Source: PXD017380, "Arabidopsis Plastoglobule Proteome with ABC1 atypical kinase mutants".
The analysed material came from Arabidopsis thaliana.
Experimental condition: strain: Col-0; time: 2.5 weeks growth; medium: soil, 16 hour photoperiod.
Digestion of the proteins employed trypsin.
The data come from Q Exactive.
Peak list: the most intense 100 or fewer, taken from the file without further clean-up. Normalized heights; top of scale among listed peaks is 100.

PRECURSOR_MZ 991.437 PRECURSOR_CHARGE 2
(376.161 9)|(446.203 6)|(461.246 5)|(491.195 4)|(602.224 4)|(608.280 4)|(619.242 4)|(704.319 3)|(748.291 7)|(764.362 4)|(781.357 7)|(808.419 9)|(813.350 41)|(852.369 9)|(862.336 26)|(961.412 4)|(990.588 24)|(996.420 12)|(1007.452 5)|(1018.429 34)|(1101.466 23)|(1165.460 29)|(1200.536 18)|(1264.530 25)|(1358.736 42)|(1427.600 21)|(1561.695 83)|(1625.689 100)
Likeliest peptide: GADIPTYVM[Oxidation]GVNEQDYGH
Certainty: 99%
Modifications: oxidation on M9
Molecular formula: C85H124N22O31S
Share of listed intensity explained: 79%
Bonds covered: 11 of 17
Specificity: one end was not made by the enzyme
Fragment annotation: 1625.689 -> y14 | 1561.695 -> y14-CH4SO | 813.350 -> y14 2+ | 1018.429 -> y9 | 1165.460 -> y10 | 862.336 -> y7 | 1264.530 -> y11 | 1101.466 -> y10-CH4SO | 1427.600 -> y12 | 1200.536 -> y11-CH4SO | 376.161 -> y3 | 748.291 -> y6 | 781.357 -> y14-CH4SO 2+ | 491.195 -> y4 | 608.280 -> internal-PTYVM[Oxidation] | 602.224 -> y5-NH3 | 961.412 -> y8 | 619.242 -> y5